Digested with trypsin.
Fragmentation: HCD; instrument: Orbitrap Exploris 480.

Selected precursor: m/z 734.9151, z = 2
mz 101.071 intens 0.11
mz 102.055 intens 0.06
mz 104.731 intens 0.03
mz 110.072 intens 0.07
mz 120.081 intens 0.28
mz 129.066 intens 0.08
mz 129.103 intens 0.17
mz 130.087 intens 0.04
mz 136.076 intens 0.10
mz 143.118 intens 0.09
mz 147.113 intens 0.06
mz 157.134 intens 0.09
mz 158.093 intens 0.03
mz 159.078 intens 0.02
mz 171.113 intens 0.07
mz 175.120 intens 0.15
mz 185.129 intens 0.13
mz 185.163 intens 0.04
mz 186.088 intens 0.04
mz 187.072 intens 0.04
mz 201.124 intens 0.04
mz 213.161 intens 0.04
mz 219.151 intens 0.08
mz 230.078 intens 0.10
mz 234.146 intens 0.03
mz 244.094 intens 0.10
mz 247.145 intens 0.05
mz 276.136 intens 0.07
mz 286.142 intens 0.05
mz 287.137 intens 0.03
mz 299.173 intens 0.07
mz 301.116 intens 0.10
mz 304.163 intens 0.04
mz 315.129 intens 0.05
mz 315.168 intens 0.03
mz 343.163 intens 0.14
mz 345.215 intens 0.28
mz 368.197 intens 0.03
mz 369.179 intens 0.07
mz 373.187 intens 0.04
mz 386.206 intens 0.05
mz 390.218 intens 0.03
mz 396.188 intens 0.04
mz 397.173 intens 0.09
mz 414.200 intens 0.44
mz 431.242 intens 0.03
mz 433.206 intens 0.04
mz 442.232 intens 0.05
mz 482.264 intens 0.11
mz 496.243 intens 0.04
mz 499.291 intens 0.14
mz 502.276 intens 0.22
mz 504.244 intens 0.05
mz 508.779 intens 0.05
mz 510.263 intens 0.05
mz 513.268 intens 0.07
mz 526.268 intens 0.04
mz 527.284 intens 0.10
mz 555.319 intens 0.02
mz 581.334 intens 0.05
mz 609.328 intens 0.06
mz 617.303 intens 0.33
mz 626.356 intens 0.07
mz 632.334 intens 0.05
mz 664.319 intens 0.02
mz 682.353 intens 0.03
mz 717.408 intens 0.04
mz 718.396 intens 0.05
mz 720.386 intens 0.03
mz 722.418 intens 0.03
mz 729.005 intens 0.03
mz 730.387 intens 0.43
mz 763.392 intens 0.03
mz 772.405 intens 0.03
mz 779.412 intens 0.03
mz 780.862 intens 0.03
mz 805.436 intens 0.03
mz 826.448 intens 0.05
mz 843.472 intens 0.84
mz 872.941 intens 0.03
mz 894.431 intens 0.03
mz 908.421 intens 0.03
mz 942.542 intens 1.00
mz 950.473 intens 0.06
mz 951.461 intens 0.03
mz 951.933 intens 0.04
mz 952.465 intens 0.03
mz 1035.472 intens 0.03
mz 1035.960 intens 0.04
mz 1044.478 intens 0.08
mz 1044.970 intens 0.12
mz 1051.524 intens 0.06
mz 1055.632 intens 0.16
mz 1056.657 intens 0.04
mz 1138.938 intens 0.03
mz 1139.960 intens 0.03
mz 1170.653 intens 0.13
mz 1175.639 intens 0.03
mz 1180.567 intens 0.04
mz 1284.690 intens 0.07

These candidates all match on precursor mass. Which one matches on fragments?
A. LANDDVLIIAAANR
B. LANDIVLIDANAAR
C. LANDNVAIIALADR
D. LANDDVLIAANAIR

The answer is LANDIVLIDANAAR, option B. Matched b and y ions stand at 9 for A, 15 for B, 7 for C and 7 for D.

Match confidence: 99%
Peak annotations: 942.542 (y9); 843.472 (y8); 414.200 (b4); 730.387 (y7); 617.303 (y6); 502.276 (y5); 1055.632 (y10); 175.120 (y1); 343.163 (NDI internal); 499.291 (a5); 185.129 (b2); 1170.653 (y11); 527.284 (b5); 230.078 (ND internal); 301.116 (AND internal); 397.173 (b4-NH3); 157.134 (a2); 299.173 (b3); 626.356 (b6); 1284.690 (y12); 609.328 (b6-NH3); 386.206 (a4); 442.232 (NDIV internal); 510.263 (b5-NH3); 826.448 (y8-NH3); 187.072 (DA internal); 213.161 (IV internal); 396.188 (b4-H2O); 186.088 (AN internal); 158.093 (y1-NH3); 431.242 (y4); 722.418 (b7-NH3); 159.078 (DA-CO internal)